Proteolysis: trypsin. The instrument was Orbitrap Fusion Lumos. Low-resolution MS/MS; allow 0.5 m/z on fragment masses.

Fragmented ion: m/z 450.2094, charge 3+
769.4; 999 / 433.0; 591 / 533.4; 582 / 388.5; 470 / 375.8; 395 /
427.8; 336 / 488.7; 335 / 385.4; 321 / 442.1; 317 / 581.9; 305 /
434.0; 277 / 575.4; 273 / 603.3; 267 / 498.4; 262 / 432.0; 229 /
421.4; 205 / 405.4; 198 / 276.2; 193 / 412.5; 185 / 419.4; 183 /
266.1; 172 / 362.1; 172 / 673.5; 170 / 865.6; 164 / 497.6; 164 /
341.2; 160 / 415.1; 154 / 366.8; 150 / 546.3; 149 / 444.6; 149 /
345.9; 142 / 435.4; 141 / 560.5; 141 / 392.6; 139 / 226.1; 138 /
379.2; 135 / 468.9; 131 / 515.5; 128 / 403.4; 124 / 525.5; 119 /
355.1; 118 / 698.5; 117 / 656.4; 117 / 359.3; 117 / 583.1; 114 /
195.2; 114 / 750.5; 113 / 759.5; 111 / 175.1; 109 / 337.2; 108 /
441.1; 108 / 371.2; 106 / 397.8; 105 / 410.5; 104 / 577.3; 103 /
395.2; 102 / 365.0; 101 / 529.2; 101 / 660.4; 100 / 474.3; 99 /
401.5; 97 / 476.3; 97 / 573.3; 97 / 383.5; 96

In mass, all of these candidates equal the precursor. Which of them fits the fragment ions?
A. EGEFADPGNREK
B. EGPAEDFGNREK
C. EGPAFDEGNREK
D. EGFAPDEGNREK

It is B, EGPAEDFGNREK. In terms of matched b and y ions, the counts are 5 for A, 12 for B, 9 for C and 7 for D.

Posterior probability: 0.99
Annotated peaks: {"266.1": "b3-H2O", "276.2": "y2", "355.1": "b4", "375.8": "y6^2", "388.5": "y10^3", "433.0": "y7^2", "533.4": "y9^2", "546.3": "y4", "581.9": "y10^2", "603.3": "y5", "750.5": "y6"}